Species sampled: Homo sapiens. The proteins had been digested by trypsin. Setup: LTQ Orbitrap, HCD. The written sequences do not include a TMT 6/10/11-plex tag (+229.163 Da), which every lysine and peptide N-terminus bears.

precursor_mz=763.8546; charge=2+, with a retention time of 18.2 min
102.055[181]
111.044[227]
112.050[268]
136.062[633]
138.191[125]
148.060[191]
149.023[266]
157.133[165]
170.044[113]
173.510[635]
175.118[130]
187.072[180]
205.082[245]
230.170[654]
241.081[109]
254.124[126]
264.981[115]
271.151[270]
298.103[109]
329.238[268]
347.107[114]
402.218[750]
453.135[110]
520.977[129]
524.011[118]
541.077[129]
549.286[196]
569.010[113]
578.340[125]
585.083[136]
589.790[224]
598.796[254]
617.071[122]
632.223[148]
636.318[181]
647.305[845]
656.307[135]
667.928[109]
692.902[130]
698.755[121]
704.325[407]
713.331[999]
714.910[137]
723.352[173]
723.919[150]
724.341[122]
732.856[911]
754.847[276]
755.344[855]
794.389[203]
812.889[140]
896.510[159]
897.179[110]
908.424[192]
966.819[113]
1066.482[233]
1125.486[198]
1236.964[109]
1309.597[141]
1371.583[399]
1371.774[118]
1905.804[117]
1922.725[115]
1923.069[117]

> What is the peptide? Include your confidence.
GDFSSANNRDNT (confident, 99%)

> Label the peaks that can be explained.
102.055 -> y1-H2O; 230.170 -> cleaved tag; 402.218 -> b2; 549.286 -> b3; 589.790 -> b9(2+); 636.318 -> b4; 647.305 -> b10(2+); 704.325 -> b11(2+); 723.352 -> b5; 754.847 -> precursor-H2O(2+); 755.344 -> precursor-NH3(2+); 794.389 -> b6; 908.424 -> b7; 1125.486 -> y10

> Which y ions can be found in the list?
y10.